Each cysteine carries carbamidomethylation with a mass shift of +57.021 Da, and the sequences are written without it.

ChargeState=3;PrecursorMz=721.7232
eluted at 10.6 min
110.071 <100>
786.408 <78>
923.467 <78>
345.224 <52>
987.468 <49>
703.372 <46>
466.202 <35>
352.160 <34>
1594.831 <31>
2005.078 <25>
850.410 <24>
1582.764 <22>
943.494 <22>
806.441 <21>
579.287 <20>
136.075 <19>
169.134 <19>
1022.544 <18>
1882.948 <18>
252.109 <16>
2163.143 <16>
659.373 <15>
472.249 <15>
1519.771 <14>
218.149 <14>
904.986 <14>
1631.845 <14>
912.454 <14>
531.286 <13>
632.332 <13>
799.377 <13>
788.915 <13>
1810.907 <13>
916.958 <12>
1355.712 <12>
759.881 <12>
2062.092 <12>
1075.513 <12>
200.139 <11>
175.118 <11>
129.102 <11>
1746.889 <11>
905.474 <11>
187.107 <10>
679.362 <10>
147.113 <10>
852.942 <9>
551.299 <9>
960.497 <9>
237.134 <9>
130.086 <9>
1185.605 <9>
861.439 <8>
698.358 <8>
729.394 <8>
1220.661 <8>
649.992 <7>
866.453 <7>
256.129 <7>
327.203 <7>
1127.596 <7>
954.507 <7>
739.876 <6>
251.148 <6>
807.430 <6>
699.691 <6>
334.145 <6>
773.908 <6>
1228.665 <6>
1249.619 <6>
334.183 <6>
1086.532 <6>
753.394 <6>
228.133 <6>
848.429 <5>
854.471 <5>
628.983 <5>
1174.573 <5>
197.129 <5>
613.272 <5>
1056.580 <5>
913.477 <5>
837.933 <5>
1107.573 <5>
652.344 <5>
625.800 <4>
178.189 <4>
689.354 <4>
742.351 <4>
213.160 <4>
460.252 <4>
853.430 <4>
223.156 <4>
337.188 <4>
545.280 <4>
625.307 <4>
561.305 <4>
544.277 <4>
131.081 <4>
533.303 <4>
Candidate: TGPVTLHTQTAIHFAEQIAK
Estimated confidence: 0.50
Next best: TGPVTLHTQTAIHFAEQLAK (prob. 0.50)
These differ only by I and L, which have the same mass.
Measured neutral mass: 2162.148 Da
Peak labels for the leading candidate:
- 147.11: y1
- 218.15: y2
- 659.37: y6
- 806.44: y7
- 943.49: y8
- 472.25: y8++
- 1056.58: y9
- 1228.67: y11
- 729.39: y13++
- 1594.83: y14
- 854.47: y15++
- 904.99: y16++
- 954.51: y17++
- 2005.08: y18
- 2062.09: y19
- 256.13: b3
- 807.43: b8
- 1107.57: b11
- 1220.66: b12
- 679.36: b13++
- 852.94: b16++
- 916.96: b17++
- 129.10: y1-H2O
- 130.09: y1-NH3
- 200.14: y2-H2O
- 788.92: y14-H2O++
- 1022.54: y19-H2O++
- 337.19: b4-H2O
- 545.28: b11-H2O++
- 131.08: a2
- 228.13: a3
- 2163.14: precursor
- 110.07: H immonium
Another precursor seems to contribute: DVHNIYGLYVHM[Oxidation]ATADGLR (3+, m/z 721.02): y1 175.12, y3 345.22, b3 352.16, y4 460.25, b4 466.20, y5 531.29, b5 579.29, y6 632.33, y7 703.37, b6 742.35, y8 850.41, b8 912.45, y9 987.47, b9 1075.51, y10 1086.53, y14 1582.76

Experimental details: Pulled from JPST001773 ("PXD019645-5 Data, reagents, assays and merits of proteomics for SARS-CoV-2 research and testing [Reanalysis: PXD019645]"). Digestion was done with trypsin. Measurements were performed with Orbitrap Fusion Lumos as the instrument.